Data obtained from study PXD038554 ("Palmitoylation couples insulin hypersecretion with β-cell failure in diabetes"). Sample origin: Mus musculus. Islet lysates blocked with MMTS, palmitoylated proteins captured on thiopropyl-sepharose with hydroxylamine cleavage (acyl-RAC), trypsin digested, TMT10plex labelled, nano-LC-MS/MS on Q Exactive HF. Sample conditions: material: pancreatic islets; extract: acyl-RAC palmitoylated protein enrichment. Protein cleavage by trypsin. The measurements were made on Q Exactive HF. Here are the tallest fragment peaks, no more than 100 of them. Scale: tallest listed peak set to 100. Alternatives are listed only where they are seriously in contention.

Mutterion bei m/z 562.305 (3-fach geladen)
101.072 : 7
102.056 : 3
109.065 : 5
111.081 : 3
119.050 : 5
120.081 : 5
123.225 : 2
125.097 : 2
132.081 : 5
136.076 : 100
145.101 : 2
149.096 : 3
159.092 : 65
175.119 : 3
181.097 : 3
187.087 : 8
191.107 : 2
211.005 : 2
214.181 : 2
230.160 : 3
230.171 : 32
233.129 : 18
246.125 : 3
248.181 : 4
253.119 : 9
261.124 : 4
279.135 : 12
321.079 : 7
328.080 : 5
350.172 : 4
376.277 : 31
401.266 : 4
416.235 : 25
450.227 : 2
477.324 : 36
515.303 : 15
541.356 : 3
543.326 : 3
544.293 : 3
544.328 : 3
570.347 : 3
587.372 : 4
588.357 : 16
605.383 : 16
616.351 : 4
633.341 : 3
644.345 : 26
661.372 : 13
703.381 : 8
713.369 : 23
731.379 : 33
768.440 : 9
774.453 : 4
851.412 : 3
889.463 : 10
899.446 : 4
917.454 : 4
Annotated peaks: y1 (376.28), y2 (477.32), y3 (605.38), y4 (768.44), b2 (416.24), b3 (515.30), b4 (644.35), b5 (731.38), b6 (917.45), y2-H2O++ (230.16), y3-H2O (587.37), y3-NH3 (588.36), b5-H2O (713.37), b6-H2O (899.45), a4 (616.35), a5 (703.38), a6 (889.46), immonium Q (101.07), immonium E (102.06), immonium Y (136.08), immonium W (159.09), tag ion (230.17)
Peptide call: [TMT6plex]-ADVESWYQTK[TMT6plex] (prob. 0.99)
PTMs: a TMT 6/10/11-plex tag on the N-terminus and a TMT 6/10/11-plex tag on K10 | Molecular formula: C71[13C]8H119N15[15N]2O23 | Calculated monoisotopic mass: 1683.8874 Da | Bond coverage: 8 of 9 | Protein's organism: Mus musculus | Neutral mass: 1683.893 Da | Residues whose order the peaks leave open: A1-D2